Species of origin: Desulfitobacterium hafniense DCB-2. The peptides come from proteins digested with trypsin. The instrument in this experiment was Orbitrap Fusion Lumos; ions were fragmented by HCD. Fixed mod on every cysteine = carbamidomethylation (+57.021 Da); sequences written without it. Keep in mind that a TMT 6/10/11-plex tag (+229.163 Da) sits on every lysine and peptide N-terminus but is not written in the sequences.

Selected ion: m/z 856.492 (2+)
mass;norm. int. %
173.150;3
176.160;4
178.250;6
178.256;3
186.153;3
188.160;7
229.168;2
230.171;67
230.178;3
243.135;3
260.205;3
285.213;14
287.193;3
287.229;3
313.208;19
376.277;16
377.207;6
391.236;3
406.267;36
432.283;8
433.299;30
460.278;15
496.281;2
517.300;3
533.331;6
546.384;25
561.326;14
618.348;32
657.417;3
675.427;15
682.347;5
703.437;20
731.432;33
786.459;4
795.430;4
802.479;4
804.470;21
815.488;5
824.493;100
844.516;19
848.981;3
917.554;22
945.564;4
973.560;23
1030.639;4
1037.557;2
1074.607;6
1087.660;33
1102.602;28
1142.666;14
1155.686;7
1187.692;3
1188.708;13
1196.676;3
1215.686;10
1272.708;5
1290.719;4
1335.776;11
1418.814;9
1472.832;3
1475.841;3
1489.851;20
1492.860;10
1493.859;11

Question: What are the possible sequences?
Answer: M(ox)FTGIIEELGK (prob. 0.99)

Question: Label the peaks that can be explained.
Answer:
376.28,y1
433.30,y2
546.38,y3
675.43,y4
804.47,y5
917.55,y6
1030.64,y7
1087.66,y8
1188.71,y9
1335.78,y10
377.21,b1
682.35,b4
795.43,b5
1037.56,b7
657.42,y4-H2O
786.46,y5-H2O
460.28,b2-CH4SO
561.33,b3-CH4SO
618.35,b4-CH4SO
731.43,b5-CH4SO
844.52,b6-CH4SO
973.56,b7-CH4SO
1102.60,b8-CH4SO
1215.69,b9-CH4SO
1272.71,b10-CH4SO
496.28,a2
824.49,precursor-CH4SO++
230.17,cleaved tag

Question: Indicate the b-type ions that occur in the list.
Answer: b1, b4, b5 and b7.

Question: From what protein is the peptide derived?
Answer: Riboflavin synthase (Dhaf_2809, B8FXB4), residues 1 to 11.

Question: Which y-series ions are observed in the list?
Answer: y1, y2, y3, y4, y5, y6, y7, y8, y9 and y10.